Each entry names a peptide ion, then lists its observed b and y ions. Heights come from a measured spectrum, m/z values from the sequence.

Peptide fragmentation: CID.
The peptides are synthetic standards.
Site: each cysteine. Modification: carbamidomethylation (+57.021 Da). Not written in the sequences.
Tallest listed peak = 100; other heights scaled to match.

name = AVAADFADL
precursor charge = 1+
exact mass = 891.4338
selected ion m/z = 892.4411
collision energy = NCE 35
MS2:
313.187, 1 b4
318.166, 2 y3
428.214, 7 b5
465.234, 4 y4
575.282, 42 b6
580.261, 7 y5
646.320, 70 b7
651.298, 11 y6
722.336, 23 y7
761.346, 100 b8
821.404, 2 y8

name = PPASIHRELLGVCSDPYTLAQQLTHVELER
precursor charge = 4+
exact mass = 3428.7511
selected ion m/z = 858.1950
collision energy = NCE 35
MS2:
261.477, 3 y6+++
295.159, 2 y7+++
304.162, 2 y2
323.182, 2 y5++
332.854, 1 y8+++
353.182, 1 b4
372.217, 4 b10+++
375.540, 2 y9+++
380.217, 1 b7++
391.711, 8 y6++
417.246, 8 y3
424.247, 3 b12+++
442.235, 3 y7++
444.738, 5 b8++
466.266, 5 b5
477.591, 1 b13+++
479.600, 2 y12+++
498.777, 10 y8++
501.280, 10 b9++
513.283, 4 y13+++
544.944, 5 b15+++
546.288, 18 y4
557.822, 8 b10++
562.807, 6 y9++
567.637, 4 y14+++
577.294, 9 b16+++
586.333, 17 b11++
599.988, 10 y15+++
603.325, 5 b6
626.836, 5 y10++
631.649, 3 b17+++
635.867, 18 b12++
638.330, 2 y16+++
645.357, 21 y5
662.354, 13 y11++
665.332, 16 b18+++
667.341, 7 y17+++
703.026, 11 b19+++
715.882, 22 b13++
718.896, 15 y12++
720.685, 8 y18+++
726.705, 7 b20+++
753.707, 19 y19+++
759.426, 20 b7
769.420, 39 y13++
772.714, 21 y20+++
782.416, 48 y6
810.409, 20 y21+++
812.078, 25 b22+++
816.912, 100 b15++
848.104, 7 y22+++
849.772, 36 b23+++
850.952, 3 y14++
865.438, 5 b16++
883.463, 37 y7
888.469, 14 b8
891.118, 22 y23+++
899.478, 79 y15++
929.141, 18 b25+++
943.152, 21 y24+++
946.970, 39 b17++
956.992, 15 y16++
962.164, 14 b26+++
988.838, 55 y25+++
996.547, 27 y8
997.494, 31 b18++
1000.508, 37 y17++
1001.553, 25 b9
1005.178, 26 b27+++
1026.533, 22 y26+++
1042.873, 15 b28+++
1054.036, 27 b19++
1055.543, 19 y27+++
1079.222, 12 y28+++
1080.523, 49 y18++
1085.887, 19 b29+++
1089.554, 30 b20++
1111.573, 40 y29+++
1114.637, 12 b10
1124.606, 23 y9
1130.057, 11 y19++
1153.583, 72 b21++
1158.568, 27 y20++
1171.658, 10 b11
1215.110, 11 y21++
1217.613, 11 b22++
1252.664, 15 y10
1270.727, 4 b12
1271.652, 10 y22++
1274.155, 7 b23++
1323.702, 9 y11
1324.679, 11 b24++
1336.173, 3 y23++
1393.208, 3 b25++
1436.786, 3 y12
1442.742, 1 b26++
1482.753, 4 y25++
1507.264, 1 b27++
1537.833, 4 y13
1632.816, 4 b15

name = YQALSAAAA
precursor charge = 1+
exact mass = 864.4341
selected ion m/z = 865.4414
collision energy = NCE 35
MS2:
363.166, 2 b3
476.250, 4 b4
503.282, 9 y6
563.282, 2 b5
574.320, 23 y7
634.320, 18 b6
705.357, 50 b7
776.394, 100 b8

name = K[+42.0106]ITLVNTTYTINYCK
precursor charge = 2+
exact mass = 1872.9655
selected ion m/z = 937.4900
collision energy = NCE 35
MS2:
284.197, 7 b2
307.143, 6 y2
385.245, 15 b3
470.207, 13 y3
481.226, 3 y7++
498.329, 9 b4
584.250, 44 y4
597.397, 28 b5
697.334, 12 y5
711.440, 7 b6
784.422, 1 b13++
795.895, 6 y13++
798.381, 35 y6
812.488, 6 b7
913.535, 5 b8
961.445, 27 y7
1062.492, 23 y8
1076.599, 5 b9
1163.540, 24 y9
1177.646, 4 b10
1277.583, 100 y10
1290.730, 6 b11
1376.651, 37 y11
1404.773, 5 b12
1489.736, 13 y12
1567.837, 3 b13
1590.783, 31 y13

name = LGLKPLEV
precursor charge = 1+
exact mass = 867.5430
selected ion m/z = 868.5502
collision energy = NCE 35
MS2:
284.197, 5 b3
412.292, 21 b4
457.266, 40 y4
509.345, 5 b5
585.361, 20 y5
622.429, 30 b6
698.445, 7 y6
751.471, 100 b7
755.466, 3 y7

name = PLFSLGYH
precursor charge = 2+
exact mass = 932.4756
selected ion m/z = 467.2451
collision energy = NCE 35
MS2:
156.077, 6 y1
211.144, 26 b2
245.126, 1 y4++
319.140, 2 y2
358.213, 10 b3
362.177, 1 y6++
376.162, 11 y3
418.719, 1 y7++
445.245, 9 b4
489.246, 7 y4
558.329, 4 b5
576.278, 24 y5
615.350, 1 b6
723.346, 100 y6
778.413, 3 b7
836.430, 11 y7

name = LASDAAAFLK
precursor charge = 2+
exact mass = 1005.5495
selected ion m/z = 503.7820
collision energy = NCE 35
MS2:
185.128, 25 b2
260.197, 3 y2
272.160, 4 b3
387.187, 5 b4
407.265, 7 y3
411.721, 7 y8++
447.240, 2 y9++
458.225, 6 b5
478.302, 9 y4
529.262, 3 b6
549.340, 15 y5
600.299, 3 b7
620.377, 12 y6
735.404, 10 y7
747.367, 3 b8
822.436, 100 y8
860.451, 5 b9
893.473, 8 y9

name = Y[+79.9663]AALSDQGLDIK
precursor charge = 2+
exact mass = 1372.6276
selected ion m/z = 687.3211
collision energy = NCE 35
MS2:
260.197, 15 y2
315.074, 32 b2
375.224, 16 y3
386.111, 56 b3
394.711, 2 y7++
438.227, 3 y8++
488.308, 6 y4
494.769, 4 y9++
499.195, 26 b4
530.288, 11 y10++
545.329, 18 y5
565.806, 19 y11++
586.227, 15 b5
673.388, 43 y6
701.254, 2 b6
788.415, 18 y7
829.313, 5 b7
875.447, 100 y8
886.334, 9 b8
988.531, 23 y9
999.418, 12 b9
1059.568, 14 y10
1114.445, 19 b10
1130.605, 11 y11
1227.529, 27 b11

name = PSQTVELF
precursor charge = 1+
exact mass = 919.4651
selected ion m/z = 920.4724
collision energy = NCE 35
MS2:
313.151, 15 b3
408.213, 1 y3
414.198, 10 b4
507.281, 5 y4
513.267, 25 b5
608.329, 3 y5
642.309, 47 b6
736.388, 4 y6
755.393, 100 b7
823.420, 1 y7

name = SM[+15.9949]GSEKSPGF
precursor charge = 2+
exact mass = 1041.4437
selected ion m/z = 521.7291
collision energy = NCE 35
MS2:
166.086, 6 y1
223.108, 4 y2
235.075, 24 b2
292.096, 4 b3
320.160, 63 y3
379.128, 11 b4
404.695, 4 y8++
407.193, 19 y4
410.679, 4 b8++
439.190, 15 b9++
478.213, 11 y9++
508.171, 13 b5
535.287, 13 y5
636.266, 13 b6
664.330, 17 y6
723.298, 67 b7
751.362, 11 y7
808.384, 100 y8
877.372, 13 b9

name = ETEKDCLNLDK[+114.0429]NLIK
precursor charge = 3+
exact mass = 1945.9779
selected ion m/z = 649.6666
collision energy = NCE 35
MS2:
231.098, 3 b2
260.197, 20 y2
365.235, 22 y5++
373.281, 10 y3
422.748, 14 y6++
479.290, 54 y7++
487.324, 29 y4
488.235, 9 b4
495.713, 6 b8++
536.311, 39 y8++
552.255, 6 b9++
592.854, 18 y9++
603.262, 10 b5
609.769, 3 b10++
672.869, 25 y10++
729.462, 53 y5
730.382, 28 y11++
730.838, 5 b11++
763.293, 8 b6
787.859, 6 b12++
794.430, 26 y12++
844.489, 100 y6
858.951, 37 y13++
876.377, 10 b7
900.943, 43 b14++
909.475, 9 y14++
957.573, 46 y7
990.420, 8 b8
1071.616, 20 y8
1103.504, 3 b9
1218.531, 5 b10

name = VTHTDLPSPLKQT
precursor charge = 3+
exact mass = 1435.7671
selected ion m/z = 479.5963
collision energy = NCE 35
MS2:
293.682, 59 y5++
376.219, 7 y3
382.701, 34 b7++
385.724, 34 y7++
426.217, 100 b8++
489.303, 7 y4
531.285, 3 b10++
554.257, 31 b5
586.356, 79 y5
595.332, 7 b11++
659.362, 38 b12++
667.341, 55 b6
673.388, 14 y6
851.426, 28 b8

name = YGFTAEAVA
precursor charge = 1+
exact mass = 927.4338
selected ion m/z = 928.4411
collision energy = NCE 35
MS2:
469.208, 1 b4
540.245, 2 b5
669.288, 8 b6
740.325, 27 b7
839.393, 100 b8